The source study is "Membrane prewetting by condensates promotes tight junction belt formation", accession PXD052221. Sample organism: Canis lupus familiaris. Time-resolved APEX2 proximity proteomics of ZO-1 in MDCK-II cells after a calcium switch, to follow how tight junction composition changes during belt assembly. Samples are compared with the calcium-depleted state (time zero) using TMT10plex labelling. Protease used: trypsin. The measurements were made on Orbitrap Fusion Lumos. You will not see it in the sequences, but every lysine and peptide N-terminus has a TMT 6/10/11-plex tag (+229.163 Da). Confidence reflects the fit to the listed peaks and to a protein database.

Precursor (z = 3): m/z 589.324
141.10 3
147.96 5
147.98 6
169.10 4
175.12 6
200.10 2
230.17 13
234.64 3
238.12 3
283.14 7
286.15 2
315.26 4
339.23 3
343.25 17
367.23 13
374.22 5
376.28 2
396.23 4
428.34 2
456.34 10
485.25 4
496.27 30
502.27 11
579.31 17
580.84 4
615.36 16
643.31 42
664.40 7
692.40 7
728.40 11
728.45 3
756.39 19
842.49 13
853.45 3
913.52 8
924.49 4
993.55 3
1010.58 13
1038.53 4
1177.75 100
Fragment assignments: 175.12 y1+ | 374.22 y3+ | 502.27 y4+ | 615.36 y5+ | 728.45 y6+ | 842.49 y7+ | 913.52 y8+ | 1010.58 y9+ | 367.23 b1+ | 496.27 b2+ | 643.31 b3+ | 756.39 b4+ | 853.45 b5+ | 924.49 b6+ | 1038.53 b7+ | 286.15 y2-NH3+ | 485.25 y4-NH3+ | 993.55 y9-NH3+ | 579.31 b3-CH4SO+ | 692.40 b4-CH4SO+ | 339.23 a1+ | 728.40 a4+ | 141.10 int. PA-CO | 169.10 int. PA | 200.10 int. QA | 283.14 int. PAN | 396.23 int. LPAN | 230.17 intact tag
ID: HEM(ox)LPANLIQAQR
Estimated probability: 99%
Competing matches: none in contention
Mods: oxidation on M3
Molecular formula: C73[13C]4H129N22[15N]O22S
Theoretical neutral mass: 1764.9508 Da
Explained intensity: 62%
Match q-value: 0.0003
Order not shown by the fragments: A11-Q12